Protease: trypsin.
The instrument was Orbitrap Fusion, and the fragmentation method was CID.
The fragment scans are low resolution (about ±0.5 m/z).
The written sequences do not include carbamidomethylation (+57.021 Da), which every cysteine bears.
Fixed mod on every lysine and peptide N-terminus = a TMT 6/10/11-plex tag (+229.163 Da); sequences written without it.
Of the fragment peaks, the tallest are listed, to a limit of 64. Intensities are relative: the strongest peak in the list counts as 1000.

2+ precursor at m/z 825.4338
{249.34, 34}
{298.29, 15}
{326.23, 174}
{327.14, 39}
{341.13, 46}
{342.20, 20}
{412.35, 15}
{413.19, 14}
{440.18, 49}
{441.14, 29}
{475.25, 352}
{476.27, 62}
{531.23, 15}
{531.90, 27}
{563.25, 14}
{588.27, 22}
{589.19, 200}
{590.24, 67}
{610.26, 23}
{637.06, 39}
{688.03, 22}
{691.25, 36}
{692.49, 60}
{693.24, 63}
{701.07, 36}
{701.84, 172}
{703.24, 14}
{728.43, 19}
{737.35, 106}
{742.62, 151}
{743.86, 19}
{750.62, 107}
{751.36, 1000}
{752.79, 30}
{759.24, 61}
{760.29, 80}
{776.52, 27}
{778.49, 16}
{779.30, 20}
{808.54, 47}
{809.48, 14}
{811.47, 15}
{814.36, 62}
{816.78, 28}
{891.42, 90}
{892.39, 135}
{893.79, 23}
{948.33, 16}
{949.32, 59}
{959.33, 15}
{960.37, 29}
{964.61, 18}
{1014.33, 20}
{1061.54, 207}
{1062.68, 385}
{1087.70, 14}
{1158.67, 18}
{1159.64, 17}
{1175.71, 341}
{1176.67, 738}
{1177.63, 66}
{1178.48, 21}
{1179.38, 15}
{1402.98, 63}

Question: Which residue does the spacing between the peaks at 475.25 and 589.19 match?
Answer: For a gap of 113.94, the match is asparagine (N), with residue mass 114.04.

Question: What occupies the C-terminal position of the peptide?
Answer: Methionine, i.e. M.

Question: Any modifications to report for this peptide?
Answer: The answer is no.

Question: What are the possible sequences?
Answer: FWQSLGLNPEVM
Reliability: 0.99
Alternatives: none

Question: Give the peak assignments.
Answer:
- 475.25: y4
- 589.19: y5
- 759.24: y7
- 563.25: b2
- 691.25: b3
- 891.42: b5
- 1061.54: b7
- 1175.71: b8
- 760.29: b4-H2O
- 476.27: y4 M+1
- 590.24: y5 M+1

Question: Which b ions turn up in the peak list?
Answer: b2, b3, b5, b7 and b8.